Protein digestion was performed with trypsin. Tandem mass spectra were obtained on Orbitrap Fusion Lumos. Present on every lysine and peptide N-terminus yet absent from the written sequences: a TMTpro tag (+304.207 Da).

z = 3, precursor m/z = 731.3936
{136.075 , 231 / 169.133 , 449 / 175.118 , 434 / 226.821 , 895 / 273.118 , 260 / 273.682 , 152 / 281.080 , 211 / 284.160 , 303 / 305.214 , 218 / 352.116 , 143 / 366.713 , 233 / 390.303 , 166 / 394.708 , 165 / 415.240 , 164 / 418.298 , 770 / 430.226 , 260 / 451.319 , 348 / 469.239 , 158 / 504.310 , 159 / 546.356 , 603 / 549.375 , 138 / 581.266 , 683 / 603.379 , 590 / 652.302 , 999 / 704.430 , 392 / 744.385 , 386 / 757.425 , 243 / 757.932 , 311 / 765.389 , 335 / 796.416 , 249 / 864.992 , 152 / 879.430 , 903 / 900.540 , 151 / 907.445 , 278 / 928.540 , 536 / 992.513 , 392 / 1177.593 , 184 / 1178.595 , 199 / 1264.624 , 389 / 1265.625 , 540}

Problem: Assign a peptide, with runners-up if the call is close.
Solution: IQGEPVSGQLNLAGSFDR
Match confidence: 0.99

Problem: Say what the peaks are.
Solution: 175.118 is y1 | 581.266 is y5 | 652.302 is y6 | 765.389 is y7 | 879.430 is y8 | 992.513 is y9 | 1177.593 is y11 | 1264.624 is y12 | 418.298 is b1 | 546.356 is b2 | 603.379 is b3 | 928.540 is b6 | 273.118 is y2-NH3 | 390.303 is a1 | 900.540 is a6 | 284.160 is int. PVS | 469.239 is int. PVSGQ | 305.214 is whole tag | 1178.595 is y11 isotope | 1265.625 is y12 isotope